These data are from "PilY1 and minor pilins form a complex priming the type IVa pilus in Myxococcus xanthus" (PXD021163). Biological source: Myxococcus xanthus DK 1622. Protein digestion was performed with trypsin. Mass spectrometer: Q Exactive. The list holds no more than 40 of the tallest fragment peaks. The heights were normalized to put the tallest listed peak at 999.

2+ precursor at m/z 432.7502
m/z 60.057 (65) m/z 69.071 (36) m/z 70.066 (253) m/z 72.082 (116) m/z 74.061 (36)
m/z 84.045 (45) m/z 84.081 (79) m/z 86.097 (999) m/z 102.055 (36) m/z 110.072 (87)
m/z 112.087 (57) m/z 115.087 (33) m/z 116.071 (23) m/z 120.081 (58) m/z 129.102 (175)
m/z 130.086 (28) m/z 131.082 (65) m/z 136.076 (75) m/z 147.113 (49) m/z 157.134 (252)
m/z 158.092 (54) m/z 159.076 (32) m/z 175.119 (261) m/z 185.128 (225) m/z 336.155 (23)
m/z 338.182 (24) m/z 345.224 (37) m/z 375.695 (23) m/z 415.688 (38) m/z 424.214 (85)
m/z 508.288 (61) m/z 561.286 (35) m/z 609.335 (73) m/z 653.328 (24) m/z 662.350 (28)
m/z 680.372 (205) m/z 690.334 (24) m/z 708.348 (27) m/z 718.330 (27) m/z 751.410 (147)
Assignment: IAATYVAR - 0.99
Modifications: none
Elemental formula: C39H65N11O11
Calculated monoisotopic mass: 863.4865 Da
Precursor error: -0.8 ppm
Matched intensity: 65%
Protein match: Restriction/modification enzyme (MXAN_1808, Q1DBB9)
Neutral mass: 863.486 Da
Ions assigned: y1 +R = 175.119, y3 +VA = 345.224, y4 +Y = 508.288, y5 +T = 609.335, y6 +A = 680.372, y7 +A = 751.410, b2 +IA = 185.128, y1-NH3 = 158.092, a2 = 157.134, ATY internal = 336.155, imm(V) = 72.082, imm(T) = 74.061, imm(L/I) = 86.097, imm(R-NH3) = 112.087, imm(Y) = 136.076